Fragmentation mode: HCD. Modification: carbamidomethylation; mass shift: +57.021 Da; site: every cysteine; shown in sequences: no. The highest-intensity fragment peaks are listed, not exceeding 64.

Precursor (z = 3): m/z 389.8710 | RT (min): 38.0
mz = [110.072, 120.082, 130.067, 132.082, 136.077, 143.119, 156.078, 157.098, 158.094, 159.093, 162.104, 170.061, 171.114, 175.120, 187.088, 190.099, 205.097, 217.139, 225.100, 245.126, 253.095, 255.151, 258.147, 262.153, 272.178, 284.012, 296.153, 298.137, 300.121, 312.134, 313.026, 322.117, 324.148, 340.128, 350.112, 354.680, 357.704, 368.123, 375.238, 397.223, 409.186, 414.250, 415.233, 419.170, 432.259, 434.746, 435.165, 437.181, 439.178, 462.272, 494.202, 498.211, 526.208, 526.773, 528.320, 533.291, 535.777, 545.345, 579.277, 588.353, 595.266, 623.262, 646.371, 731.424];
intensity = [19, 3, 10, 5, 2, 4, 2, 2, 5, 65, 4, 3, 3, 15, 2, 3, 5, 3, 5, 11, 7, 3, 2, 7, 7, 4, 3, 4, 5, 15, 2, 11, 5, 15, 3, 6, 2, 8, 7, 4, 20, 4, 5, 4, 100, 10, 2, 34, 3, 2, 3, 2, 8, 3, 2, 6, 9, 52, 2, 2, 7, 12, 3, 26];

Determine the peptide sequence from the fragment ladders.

Taking the precursor at m/z 389.8710 with its charge of 3+, we get a neutral mass of 1166.591 Da.

y ladder, starting at 19.018 for water plus a proton, read from the C-terminus:
y1 175.120: +156.102 = R
y2 262.153: +87.033 = S
y3 375.238: +113.085 = L/I
y4 432.259: +57.021 = G
y5 545.345: +113.086 = L/I
y6 731.424: +186.079 = W
Going from the last y ion to the whole peptide (MH+): 436.17 = a gap of unknown composition

b ions read from the N-terminal end; the starting point is a proton (1.007):
b 300.121: +299.114 = a gap of unknown composition
b 437.181: +137.060 = H
b 623.262: +186.081 = W

So far the sequence reads [299.114]HWLGLSR, with masses in place of the unread parts. Leu and Ile weigh the same, so both are written L.

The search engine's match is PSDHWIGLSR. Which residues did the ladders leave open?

299.114 = PSD (calculated 299.112)
Its calculated mass is 1166.583 Da, and the precursor gives 1166.591.

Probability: 99%
What each peak is: 432.259 = y4, 159.093 = immonium W, 545.345 = y5, 437.181 = b4, 731.424 = y6, 409.186 = a4, 110.072 = immonium H, 312.134 = b5 2+, 340.128 = int(SDH), 175.120 = y1, 623.262 = b5, 322.117 = int(SDH-H2O), 245.126 = y2-NH3, 434.746 = y7 2+, 535.777 = y9 2+, 526.208 = int(SDHW), 262.153 = y2, 253.095 = int(DH), 375.238 = y3, 595.266 = a5, 415.233 = y4-NH3, 158.094 = y1-NH3, 225.100 = int(DH-CO), 324.148 = int(HW), 300.121 = b3, 419.170 = b4-H2O, 414.250 = y4-H2O, 143.119 = int(IG-CO), 296.153 = int(HW-CO), 439.178 = int(DHW), 526.773 = y9-H2O 2+, 171.114 = int(IG), 357.704 = y6-NH3 2+, 157.098 = a2, 528.320 = y5-NH3, 258.147 = int(GLS)